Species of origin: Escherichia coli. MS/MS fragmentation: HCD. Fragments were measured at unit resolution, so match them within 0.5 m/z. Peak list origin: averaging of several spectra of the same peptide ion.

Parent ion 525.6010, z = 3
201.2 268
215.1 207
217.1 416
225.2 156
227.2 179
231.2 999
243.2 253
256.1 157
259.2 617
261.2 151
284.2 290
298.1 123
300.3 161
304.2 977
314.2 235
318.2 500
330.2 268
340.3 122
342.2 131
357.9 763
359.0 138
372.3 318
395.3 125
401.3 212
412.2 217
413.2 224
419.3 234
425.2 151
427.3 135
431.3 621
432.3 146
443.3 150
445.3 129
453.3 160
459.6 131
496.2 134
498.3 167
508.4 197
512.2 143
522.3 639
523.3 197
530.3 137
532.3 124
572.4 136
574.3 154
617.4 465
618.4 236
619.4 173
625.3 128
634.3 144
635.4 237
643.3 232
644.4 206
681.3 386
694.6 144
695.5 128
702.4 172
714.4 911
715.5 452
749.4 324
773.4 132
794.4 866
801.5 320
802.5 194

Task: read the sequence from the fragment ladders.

The precursor m/z of 525.6010 at charge 3+ translates to a neutral mass of 1573.781 Da.

In the y series, reading runs from the C-terminus and begins at water plus a proton (19.018):
y 261.2: +242.2 = possibly E + L/I, or K/Q + N (order not shown)
y 318.2: +57.0 = G
y 431.3: +113.1 = L/I
y 617.4: +186.1 = W
y 714.4: +97.0 = P
y 801.5: +87.1 = S
From: last y ion; to: whole peptide (MH+); difference: 773.3 = a gap, left open

b series | from N-terminus | start H+ (1.007):
b2 217.1: +216.1 = possibly C + L/I, or D + T, or E + S (order not shown)
b3 330.2: +113.1 = L/I
b4 443.3: +113.1 = L/I
b5 572.4: +129.1 = E
b6 643.3: +70.9 = A

Across the two ladders, b 643.3 to the complement of y 801.5: 131.0 = M

Partial sequence: [gap 216.1]LLEAMSPWLG[gap 242.2]. L stands for leucine or isoleucine, which have the same mass.

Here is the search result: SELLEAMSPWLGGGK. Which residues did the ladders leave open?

216.1 Da is SE, whose residues add up to 216.075.
242.2 Da is GGK, whose residues add up to 242.138.
The peptide's calculated mass is 1573.781 Da.

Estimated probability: 99%
Marked peaks: y7 (714.4); y7++ (357.9); y5 (431.3); y4 (318.2); y6 (617.4); y7 M+1 (715.5); b2 (217.1); y8 (801.5); b3 (330.2); y3-H2O (243.2); y6 M+1 (618.4); b6 (643.3); y8++ (401.3); y8 M+1 (802.5); y3 (261.2); b4 (443.3); y5 M+1 (432.3); b5 (572.4); b6-H2O (625.3)